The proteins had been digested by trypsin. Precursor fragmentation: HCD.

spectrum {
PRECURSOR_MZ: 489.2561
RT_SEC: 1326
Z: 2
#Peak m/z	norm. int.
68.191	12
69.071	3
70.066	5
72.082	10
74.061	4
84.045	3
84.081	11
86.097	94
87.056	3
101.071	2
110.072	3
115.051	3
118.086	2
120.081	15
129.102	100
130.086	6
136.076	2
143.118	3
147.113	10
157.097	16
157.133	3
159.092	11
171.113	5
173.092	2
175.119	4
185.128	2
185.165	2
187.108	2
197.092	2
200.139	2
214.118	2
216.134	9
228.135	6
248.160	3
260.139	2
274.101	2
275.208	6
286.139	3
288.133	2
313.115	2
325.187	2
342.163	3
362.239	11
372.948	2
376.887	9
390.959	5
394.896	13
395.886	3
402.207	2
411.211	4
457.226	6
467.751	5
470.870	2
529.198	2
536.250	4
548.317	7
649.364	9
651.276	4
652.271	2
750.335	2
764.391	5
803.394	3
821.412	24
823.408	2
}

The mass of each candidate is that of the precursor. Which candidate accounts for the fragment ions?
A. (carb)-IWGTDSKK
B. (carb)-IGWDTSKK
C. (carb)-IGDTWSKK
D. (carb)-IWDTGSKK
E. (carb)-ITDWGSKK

C = (carb)-IGDTWSKK. The number of matched b and y ions is 6 for A, 8 for B, 11 for C, 6 for D and 6 for E.

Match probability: 99%
Annotation: y1+ = 147.113, y2+ = 275.208, y3+ = 362.239, y4+ = 548.317, y5+ = 649.364, y5++ = 325.187, y6+ = 764.391, y7+ = 821.412, y7++ = 411.211, b1+ = 157.097, b2+ = 214.118, y1-NH3+ = 130.086, y7-H2O+ = 803.394, y7-H2O++ = 402.207, a1+ = 129.102, int. SK = 216.134, int. TW-CO = 260.139, int. GDT = 274.101, int. TW = 288.133, immonium T = 74.061, immonium K-NH3 = 84.081, immonium L/I = 86.097, immonium W = 159.092